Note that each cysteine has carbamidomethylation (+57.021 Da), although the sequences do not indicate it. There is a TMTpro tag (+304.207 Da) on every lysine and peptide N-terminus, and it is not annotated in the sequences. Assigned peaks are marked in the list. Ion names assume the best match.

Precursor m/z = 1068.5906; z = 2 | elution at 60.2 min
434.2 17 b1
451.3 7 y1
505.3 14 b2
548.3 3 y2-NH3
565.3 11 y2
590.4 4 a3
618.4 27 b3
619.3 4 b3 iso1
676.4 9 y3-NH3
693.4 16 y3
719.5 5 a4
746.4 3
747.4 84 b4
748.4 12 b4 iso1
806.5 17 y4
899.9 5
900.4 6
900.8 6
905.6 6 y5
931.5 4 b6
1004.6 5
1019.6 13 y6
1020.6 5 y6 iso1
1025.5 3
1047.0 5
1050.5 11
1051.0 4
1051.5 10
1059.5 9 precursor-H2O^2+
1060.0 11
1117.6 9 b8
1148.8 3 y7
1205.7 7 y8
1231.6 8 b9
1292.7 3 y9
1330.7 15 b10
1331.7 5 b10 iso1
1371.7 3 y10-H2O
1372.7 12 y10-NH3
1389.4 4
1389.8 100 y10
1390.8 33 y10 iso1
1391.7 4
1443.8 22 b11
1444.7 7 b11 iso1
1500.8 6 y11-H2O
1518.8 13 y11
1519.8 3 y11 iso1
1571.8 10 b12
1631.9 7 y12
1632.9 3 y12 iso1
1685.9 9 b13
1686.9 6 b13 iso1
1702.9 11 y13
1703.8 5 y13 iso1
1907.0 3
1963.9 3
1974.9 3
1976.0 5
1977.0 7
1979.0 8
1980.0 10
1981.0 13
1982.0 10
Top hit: EALEPSGENVIQNK 99%
Formula: C80[13C]14H156N20[15N]4O31
Share of listed intensity explained: 80%
Bond coverage: 13 of 13
Protein's organism: Homo sapiens
Measured neutral mass: 2135.167 Da
Order not shown by the fragments: none

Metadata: Material from Homo sapiens was analysed. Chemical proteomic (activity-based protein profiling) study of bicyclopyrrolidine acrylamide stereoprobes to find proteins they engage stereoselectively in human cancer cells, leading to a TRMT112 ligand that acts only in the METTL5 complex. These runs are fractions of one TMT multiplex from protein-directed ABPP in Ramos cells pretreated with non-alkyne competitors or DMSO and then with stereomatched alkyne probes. The sample: strain: Ramos; material: cells; extract: streptavidin enrichment of probe-labelled proteins (protein-directed ABPP); method: TMT multiplex, MS3, Orbitrap; multiplexed conditions: DMSO or competitors FWG-1A, FWG-1B, FWG-2A, FWG-2B (50 µM, 3 h) followed by alkyne probes FWG-3A, FWG-3B, FWG-4A, FWG-4B (10 µM, 1 h); fraction: 05. Digest: trypsin. Peptide fragmentation: CID. Fragments were measured at unit resolution, so match them within 0.5 m/z.